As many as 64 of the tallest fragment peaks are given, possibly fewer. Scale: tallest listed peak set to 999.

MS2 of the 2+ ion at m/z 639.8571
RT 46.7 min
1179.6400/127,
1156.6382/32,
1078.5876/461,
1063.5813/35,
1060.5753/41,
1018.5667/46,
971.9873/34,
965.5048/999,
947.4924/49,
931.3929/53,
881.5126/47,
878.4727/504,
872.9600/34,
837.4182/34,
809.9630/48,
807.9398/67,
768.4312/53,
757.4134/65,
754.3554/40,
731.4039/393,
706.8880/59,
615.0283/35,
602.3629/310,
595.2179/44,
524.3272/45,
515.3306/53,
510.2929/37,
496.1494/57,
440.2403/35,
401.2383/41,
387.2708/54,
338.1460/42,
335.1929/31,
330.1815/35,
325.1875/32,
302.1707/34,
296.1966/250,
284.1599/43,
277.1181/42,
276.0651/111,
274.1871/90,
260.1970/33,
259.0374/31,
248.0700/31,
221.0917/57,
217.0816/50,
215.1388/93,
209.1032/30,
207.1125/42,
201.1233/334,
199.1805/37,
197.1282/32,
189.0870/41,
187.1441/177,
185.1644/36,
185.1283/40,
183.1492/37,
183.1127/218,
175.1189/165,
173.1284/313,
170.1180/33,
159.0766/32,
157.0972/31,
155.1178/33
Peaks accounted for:
- y1, 175.1189
- y2, 274.1871
- y3, 387.2708
- y4, 515.3306
- y5, 602.3629
- y6, 731.4039
- y7, 878.4727
- y8, 965.5048
- y9, 1078.5876
- y10, 1179.6400
- b2, 201.1233
- b4, 401.2383
- y8-H2O, 947.4924
- y9-H2O, 1060.5753
- b2-H2O, 183.1127
- b3-H2O, 296.1966
- a2, 173.1284
- int. TL-CO, 187.1441
- int. ES-CO, 189.0870
- int. TL-H2O, 197.1282
- int. TL, 215.1388
- int. ES, 217.0816
- int. FE, 277.1181
- int. TLS-H2O, 284.1599
- int. TLS, 302.1707
Peptide candidates:
#1 VTLSFESQLVR (99%)
Modifications: none
Formula: C57H95N15O18
Matched intensity: 75%
Bonds covered: 10 of 10
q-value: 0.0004
Observed mass: 1277.700 Da
Residues whose order the peaks leave open: none

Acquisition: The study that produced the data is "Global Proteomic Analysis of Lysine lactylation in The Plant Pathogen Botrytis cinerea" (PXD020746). Sample details: organism: Botrytis cinerea; strain: B05.10; material: mycelium; genotype: wild type; medium: YEPD; extract: anti-lactyllysine enriched tryptic peptides. The proteins had been digested by trypsin. Acquisition: HCD on Q Exactive HF.